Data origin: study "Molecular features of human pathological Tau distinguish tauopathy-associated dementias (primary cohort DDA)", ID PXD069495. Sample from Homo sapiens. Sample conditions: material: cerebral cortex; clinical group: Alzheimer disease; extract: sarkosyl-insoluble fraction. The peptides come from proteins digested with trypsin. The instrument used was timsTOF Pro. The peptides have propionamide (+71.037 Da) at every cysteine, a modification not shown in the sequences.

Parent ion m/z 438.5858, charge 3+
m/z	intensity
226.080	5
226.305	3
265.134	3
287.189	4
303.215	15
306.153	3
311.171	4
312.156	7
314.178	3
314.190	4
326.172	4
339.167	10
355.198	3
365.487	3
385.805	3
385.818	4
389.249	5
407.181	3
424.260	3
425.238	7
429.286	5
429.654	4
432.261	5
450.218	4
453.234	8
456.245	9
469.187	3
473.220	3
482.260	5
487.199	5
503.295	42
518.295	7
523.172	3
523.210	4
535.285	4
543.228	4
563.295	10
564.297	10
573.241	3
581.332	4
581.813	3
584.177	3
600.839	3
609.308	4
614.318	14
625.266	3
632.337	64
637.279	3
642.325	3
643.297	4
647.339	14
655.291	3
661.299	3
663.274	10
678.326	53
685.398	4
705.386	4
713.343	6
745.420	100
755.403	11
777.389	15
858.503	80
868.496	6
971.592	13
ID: VENLLLEAEKR (prob. 99%)
Modifications: none
Chemical formula: C57H100N16O19
Theoretical neutral mass: 1312.7351 Da
Explained intensity: 51%
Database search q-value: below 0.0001
Observed mass: 1312.736 Da
Ion assignments: 303.215 y2, 432.261 y3, 456.245 b4, 503.295 y4, 614.318 y5-H2O, 632.337 y5, 745.420 y6, 858.503 y7, 971.592 y8